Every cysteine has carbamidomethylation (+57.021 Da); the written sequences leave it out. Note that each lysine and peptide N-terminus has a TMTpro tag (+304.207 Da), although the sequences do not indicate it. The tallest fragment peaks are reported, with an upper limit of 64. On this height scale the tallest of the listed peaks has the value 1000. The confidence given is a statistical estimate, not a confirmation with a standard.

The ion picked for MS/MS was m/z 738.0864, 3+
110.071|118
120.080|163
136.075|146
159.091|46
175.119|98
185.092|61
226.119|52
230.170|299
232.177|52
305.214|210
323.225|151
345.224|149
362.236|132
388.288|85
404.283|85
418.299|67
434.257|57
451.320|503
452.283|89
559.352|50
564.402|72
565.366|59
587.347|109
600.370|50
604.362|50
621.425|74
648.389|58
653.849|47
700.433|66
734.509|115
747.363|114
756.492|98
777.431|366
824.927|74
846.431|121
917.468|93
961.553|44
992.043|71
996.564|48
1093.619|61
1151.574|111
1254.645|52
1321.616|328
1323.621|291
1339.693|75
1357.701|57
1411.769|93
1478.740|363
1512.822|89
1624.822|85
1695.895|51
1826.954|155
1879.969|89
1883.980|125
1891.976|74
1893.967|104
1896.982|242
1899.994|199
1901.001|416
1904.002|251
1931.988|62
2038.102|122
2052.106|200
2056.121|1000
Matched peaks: y1 at 451.320, y2 at 564.402, y3 at 621.425, y4 at 734.509, y11 at 1411.769, y12 at 1512.822, b1 at 362.236, b3 at 587.347, b4 at 700.433, b12 at 1478.740, a3 at 559.352, cleaved tag at 305.214
Candidates, best first: {"GPQITGPSLEGDLGLK, carrying a sodium ion in place of a proton (+21.982 Da) at an undetermined site": "90%"}
Source protein: AHNAK nucleoprotein (Ahnak, E9Q616); Protein positions: 378-393; Taxon: Mus musculus

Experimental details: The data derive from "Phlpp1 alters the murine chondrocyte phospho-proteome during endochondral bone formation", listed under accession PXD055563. This one is from Mus musculus. The sample: material: chondrocytes; extract: total protein (unenriched); fraction: 05. The proteins underwent trypsin digestion. These spectra were measured on Orbitrap Fusion Lumos.